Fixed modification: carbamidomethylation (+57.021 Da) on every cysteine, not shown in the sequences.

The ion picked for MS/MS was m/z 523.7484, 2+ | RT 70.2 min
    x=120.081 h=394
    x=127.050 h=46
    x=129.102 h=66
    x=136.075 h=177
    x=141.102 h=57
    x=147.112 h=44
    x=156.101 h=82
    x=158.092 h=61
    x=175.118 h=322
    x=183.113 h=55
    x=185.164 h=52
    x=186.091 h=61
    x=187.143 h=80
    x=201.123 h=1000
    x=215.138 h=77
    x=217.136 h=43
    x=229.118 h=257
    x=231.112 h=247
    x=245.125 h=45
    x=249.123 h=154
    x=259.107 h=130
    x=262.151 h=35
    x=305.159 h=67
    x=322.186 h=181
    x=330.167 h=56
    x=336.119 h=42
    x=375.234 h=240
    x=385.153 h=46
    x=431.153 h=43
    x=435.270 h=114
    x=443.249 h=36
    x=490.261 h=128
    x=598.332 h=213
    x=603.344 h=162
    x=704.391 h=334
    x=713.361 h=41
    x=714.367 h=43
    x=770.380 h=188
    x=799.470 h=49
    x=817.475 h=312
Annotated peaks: 175.118 [y1] | 322.186 [y2] | 435.270 [y3] | 598.332 [y4] | 713.361 [y5] | 770.380 [y6] | 158.092 [y1-17] | 305.159 [y2-17] | 259.107 [b2-18] | 431.153 [b4-18] | 249.123 [a2] | 336.119 [int(GN(+0.98)Y)] | 120.081 [Imm-F] | 136.075 [Imm-Y]
Sequences that fit:
#1 EFGN(+0.98)YLFR (0.99)
Formula: C50H67N11O14
Monoisotopic mass: 1045.4869 Da
Explained intensity: 37%
Bonds covered: 6 of 7
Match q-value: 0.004
From protein: Inactive peptidyl-prolyl cis-trans isomerase FKBP6 (Fkbp6, Q91XW8)
Protein's organism: Mus musculus
Observed mass: 1045.482 Da
Residues the ladder does not order: E1-F2

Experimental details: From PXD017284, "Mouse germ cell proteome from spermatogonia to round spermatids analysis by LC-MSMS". Organism(s): Mus musculus. Proteomic profiling of mouse male germ cells isolated at nine sub-stages of spermatogenesis, from spermatogonia through meiosis to round spermatids. Each sample's peptides were split into five high-pH fractions and each fraction was analysed three times. Sample conditions: material: male germ cells; fraction: fraction 2. Cleavage enzyme: trypsin. Setup: Q Exactive HF, HCD.